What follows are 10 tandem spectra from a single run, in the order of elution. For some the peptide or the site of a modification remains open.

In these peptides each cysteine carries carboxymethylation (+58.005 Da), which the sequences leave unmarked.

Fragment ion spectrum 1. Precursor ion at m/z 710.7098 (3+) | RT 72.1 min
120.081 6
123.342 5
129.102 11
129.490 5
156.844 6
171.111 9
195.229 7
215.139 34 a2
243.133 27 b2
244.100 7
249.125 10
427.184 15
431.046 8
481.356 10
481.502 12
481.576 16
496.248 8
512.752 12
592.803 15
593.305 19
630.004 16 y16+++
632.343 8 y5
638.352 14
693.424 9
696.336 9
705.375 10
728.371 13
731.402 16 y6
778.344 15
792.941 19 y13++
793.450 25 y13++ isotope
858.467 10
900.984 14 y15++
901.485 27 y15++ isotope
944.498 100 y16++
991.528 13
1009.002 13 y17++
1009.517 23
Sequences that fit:
#1 LESSEAERKQLQVELQSR, 90%
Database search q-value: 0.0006

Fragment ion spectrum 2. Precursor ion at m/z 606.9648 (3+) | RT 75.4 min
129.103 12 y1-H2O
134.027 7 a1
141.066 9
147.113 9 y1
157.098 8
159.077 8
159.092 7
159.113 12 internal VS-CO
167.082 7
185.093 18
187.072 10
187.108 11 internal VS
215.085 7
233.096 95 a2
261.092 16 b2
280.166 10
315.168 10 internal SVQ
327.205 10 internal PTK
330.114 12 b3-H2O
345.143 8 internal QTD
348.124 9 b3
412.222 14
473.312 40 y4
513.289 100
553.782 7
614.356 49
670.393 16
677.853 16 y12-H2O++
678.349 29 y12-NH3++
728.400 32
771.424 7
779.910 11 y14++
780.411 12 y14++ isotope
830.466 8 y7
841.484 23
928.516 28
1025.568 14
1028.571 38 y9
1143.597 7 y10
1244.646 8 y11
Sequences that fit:
#1 CVSVQTDPTDEIPTKK, 99%
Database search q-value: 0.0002
Likely interfering peptide: ADPSLNPEQLK, 2+, precursor 606.32. Ions: b2 = 187.072 | y5 = 614.356 | y6 = 728.400 | y7 = 841.484 | y8 = 928.516 | y9 = 1025.568

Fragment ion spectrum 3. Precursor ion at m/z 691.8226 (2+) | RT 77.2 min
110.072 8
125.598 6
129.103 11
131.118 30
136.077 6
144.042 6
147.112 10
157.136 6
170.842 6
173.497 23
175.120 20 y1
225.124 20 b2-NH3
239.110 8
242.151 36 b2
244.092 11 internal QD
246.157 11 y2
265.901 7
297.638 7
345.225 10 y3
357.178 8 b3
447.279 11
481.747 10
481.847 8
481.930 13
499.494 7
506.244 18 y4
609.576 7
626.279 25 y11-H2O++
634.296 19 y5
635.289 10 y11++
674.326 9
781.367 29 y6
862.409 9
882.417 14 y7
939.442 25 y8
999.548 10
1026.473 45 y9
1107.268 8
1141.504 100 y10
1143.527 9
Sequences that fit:
#1 LQDSGTFQCVAR, 99%
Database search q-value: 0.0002

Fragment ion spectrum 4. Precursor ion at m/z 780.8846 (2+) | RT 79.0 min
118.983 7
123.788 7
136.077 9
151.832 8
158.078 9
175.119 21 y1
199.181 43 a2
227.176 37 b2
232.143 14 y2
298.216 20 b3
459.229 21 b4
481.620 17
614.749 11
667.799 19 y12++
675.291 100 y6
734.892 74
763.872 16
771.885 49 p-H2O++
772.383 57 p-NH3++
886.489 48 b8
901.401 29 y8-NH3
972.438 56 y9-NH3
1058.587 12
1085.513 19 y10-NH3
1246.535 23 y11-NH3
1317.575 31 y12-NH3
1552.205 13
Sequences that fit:
#1 LLACIASRPGQCGR, 90%
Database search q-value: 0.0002

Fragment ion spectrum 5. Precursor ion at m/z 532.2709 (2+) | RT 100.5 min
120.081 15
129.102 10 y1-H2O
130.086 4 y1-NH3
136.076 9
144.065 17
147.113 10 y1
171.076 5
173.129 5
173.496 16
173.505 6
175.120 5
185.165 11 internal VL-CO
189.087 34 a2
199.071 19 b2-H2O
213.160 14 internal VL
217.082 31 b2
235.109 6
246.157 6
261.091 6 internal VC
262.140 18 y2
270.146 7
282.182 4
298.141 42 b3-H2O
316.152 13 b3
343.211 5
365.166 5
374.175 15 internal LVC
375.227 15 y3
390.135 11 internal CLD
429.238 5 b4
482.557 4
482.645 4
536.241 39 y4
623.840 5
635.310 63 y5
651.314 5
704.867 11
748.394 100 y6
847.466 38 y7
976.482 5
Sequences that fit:
#1 DTVLVCLDK, 99%
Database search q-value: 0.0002

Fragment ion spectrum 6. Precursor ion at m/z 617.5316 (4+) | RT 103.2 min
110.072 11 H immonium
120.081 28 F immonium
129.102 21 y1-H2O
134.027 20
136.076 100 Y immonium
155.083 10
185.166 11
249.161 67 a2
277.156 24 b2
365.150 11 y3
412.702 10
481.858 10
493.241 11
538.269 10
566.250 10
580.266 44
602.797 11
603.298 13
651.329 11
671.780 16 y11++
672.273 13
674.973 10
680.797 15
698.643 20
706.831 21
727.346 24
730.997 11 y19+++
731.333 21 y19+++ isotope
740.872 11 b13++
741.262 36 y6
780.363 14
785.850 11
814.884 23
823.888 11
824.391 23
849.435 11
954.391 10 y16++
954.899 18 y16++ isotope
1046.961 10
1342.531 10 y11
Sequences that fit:
#1 YLVALGHAYHPEEFVCSQCGK, 90%
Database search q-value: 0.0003

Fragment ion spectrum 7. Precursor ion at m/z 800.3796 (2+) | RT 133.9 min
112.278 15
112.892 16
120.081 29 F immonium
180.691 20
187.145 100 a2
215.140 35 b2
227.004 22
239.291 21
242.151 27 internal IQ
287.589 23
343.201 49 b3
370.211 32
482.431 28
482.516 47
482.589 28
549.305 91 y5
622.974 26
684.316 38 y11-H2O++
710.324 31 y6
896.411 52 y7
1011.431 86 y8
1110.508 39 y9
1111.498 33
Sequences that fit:
#1 TIQFVDWCPTGFK, 99%
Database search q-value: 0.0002

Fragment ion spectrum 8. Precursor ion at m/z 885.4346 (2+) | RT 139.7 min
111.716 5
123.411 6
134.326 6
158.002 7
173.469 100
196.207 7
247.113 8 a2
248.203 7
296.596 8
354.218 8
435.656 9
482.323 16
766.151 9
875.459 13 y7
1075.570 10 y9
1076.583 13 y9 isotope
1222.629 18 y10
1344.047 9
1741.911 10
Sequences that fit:
#1 LCSSVFSLSEEELLR, 60%

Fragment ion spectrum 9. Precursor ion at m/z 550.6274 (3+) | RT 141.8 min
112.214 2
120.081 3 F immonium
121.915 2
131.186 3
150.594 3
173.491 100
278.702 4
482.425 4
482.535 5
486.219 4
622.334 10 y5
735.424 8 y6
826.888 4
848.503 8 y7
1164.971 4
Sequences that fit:
#1 CVQSNIVLLTQAFR, 60%

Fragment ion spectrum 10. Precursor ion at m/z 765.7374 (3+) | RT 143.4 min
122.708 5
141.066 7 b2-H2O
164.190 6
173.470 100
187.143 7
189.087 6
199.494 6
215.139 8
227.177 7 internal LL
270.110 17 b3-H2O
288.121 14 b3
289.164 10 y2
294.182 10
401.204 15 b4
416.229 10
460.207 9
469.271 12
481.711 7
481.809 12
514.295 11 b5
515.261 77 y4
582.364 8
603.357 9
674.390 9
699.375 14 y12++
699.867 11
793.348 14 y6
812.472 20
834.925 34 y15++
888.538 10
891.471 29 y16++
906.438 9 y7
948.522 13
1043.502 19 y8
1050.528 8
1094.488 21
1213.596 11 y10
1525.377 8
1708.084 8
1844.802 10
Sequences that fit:
#1 GTELLLGVDALGLHIYDPENR, 99%
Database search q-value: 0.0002

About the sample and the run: This one is from Homo sapiens. BioID proximity labelling in immortalized human podocytes with BirA-tagged RhoA, Rac1 and Cdc42 baits. Baits cover wild-type, nucleotide-free and constitutively active forms to map interactors of each nucleotide state. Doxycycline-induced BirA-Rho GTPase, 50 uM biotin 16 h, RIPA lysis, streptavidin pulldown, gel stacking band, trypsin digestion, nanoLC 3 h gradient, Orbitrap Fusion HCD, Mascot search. Sample conditions: material: immortalized podocytes, streptavidin pulldown; treatment: BioID bait Rac1; genotype: wild type. Protein cleavage by trypsin. Instrument | Orbitrap Fusion.